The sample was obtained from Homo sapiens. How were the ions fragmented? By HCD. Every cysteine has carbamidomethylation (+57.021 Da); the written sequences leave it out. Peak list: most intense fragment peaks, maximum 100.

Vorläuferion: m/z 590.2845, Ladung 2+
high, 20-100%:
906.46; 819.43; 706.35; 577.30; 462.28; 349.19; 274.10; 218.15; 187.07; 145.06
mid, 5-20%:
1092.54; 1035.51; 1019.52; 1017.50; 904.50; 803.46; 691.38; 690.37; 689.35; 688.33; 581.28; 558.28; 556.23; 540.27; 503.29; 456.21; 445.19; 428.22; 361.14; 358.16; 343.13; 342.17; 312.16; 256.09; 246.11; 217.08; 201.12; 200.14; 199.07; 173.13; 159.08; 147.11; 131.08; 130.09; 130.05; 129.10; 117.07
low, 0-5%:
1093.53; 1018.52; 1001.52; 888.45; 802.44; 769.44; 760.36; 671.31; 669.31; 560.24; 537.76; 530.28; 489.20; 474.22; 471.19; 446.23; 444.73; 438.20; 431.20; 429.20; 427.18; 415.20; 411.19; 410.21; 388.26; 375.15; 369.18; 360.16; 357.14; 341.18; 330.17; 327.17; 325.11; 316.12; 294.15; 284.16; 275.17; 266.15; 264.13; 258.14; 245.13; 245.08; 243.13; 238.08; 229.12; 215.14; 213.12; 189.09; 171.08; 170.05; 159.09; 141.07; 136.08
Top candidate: SGESLEDLMAK (high)
PTMs: none
Monoisotopic mass: 1178.5489 Da
Precursor mass error: +4.7 ppm
Explained intensity: 78%
Protein: Ubiquitin-like modifier-activating enzyme 5 (UBA5, Q9GZZ9)
Location: 390-400
Stretches of unproven order: S1-G2
Peak labels: 117.07 a_2 | 129.10 y_1-H2O | 130.09 y_1-NH3 | 145.06 b_2 | 147.11 y_1 | 159.08 int. GE-CO | 187.07 int. GE | 189.09 int. ES-CO | 199.07 int. ES-H2O | 200.14 y_2-H2O | 201.12 y_2-NH3 | 215.14 int. LE-CO | 217.08 int. ES | 218.15 y_2 | 229.12 int. DL | 243.13 int. LE | 245.08 int. ED | 245.13 int. LM | 246.11 a_3 | 256.09 b_3-H2O | 274.10 b_3 | 312.16 int. ESL-H2O | 330.17 int. ESL | 343.13 b_4-H2O | 349.19 y_3 | 358.16 int. LED | 360.16 int. DLM | 361.14 b_4 | 431.20 int. DLMA | 444.73 y_8-H2O 2+ | 445.19 int. SLED | 446.23 a_5 | 456.21 b_5-H2O | 462.28 y_4 | 474.22 b_5 | 489.20 int. EDLM | 537.76 y_10-H2O 2+ | 577.30 y_5 | 581.28 precursor-H2O 2+ | 688.33 y_6-H2O | 706.35 y_6 | 819.43 y_7 | 888.45 y_8-H2O | 906.46 y_8 | 1017.50 y_9-H2O | 1035.51 y_9